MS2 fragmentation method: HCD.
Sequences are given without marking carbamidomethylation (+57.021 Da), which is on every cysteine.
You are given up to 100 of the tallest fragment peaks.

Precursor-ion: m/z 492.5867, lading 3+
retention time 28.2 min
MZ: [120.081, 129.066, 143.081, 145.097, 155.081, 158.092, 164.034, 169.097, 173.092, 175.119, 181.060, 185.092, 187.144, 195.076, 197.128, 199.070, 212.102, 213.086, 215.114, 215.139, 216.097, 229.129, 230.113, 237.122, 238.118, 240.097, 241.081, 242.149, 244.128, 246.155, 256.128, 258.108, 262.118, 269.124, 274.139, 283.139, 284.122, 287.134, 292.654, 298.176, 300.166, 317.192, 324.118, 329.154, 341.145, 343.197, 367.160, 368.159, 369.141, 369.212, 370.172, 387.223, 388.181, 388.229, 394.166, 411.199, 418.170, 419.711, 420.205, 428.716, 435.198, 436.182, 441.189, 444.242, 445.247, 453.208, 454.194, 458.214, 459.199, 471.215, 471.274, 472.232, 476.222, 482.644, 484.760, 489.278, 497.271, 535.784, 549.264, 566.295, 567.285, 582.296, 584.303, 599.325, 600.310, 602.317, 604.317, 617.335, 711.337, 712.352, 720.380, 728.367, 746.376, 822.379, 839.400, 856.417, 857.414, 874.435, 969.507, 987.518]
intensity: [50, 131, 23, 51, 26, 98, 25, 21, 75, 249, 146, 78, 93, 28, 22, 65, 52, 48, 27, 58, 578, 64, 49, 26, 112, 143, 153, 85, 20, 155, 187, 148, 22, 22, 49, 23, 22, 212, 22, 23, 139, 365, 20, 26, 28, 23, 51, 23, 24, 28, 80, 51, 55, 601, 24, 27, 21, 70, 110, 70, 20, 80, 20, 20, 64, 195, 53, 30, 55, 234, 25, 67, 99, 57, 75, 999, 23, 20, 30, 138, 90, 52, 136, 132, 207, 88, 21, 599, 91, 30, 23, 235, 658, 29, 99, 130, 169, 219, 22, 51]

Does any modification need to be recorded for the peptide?
No, none.

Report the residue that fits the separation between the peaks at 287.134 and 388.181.
Taking the difference yields 101.047, in agreement with threonine (T), residue mass 101.048.

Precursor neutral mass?
Computed: 1474.738 Da. Method: (m/z − 1.00728) × 3.

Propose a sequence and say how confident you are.
SQATTLQEQTAAAR (99%)

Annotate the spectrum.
{"143.081": "internal AA", "145.097": "internal AT-CO", "155.081": "internal AT-H2O", "158.092": "y_1-NH3", "173.092": "internal AT", "175.119": "y_1", "187.144": "internal TL-CO", "197.128": "internal TL-H2O", "199.070": "b_2-NH3", "212.102": "internal QT-H2O", "215.139": "internal TL", "216.097": "b_2", "229.129": "y_2-NH3", "230.113": "internal QT", "240.097": "internal QE-H2O", "242.149": "internal LQ", "244.128": "internal TAA", "246.155": "y_2", "256.128": "internal ATT-H2O", "258.108": "internal QE", "269.124": "b_3-H2O", "274.139": "internal ATT", "287.134": "b_3", "300.166": "y_3-NH3", "317.192": "y_3", "343.197": "internal TLQ", "370.172": "b_4-H2O", "387.223": "internal ATTL", "388.181": "b_4", "388.229": "y_4", "428.716": "y_8-H2O²⁺", "444.242": "internal TTLQ", "471.215": "b_5-H2O", "489.278": "y_5", "535.784": "y_10-H2O²⁺", "584.303": "b_6-H2O", "599.325": "y_6-H2O", "600.310": "y_6-NH3", "602.317": "b_6", "617.335": "y_6", "728.367": "y_7-H2O", "746.376": "y_7", "856.417": "y_8-H2O", "857.414": "y_8-NH3", "874.435": "y_8", "969.507": "y_9-H2O", "987.518": "y_9"}

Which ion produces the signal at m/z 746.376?
m/z 746.376 = y_7; the last 7 residues (EQTAAAR), charge 1+.

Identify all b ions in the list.
b2, b3, b4 and b6.

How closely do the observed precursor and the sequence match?
The mass error is +0.5 ppm, as the calculated m/z is 492.5865.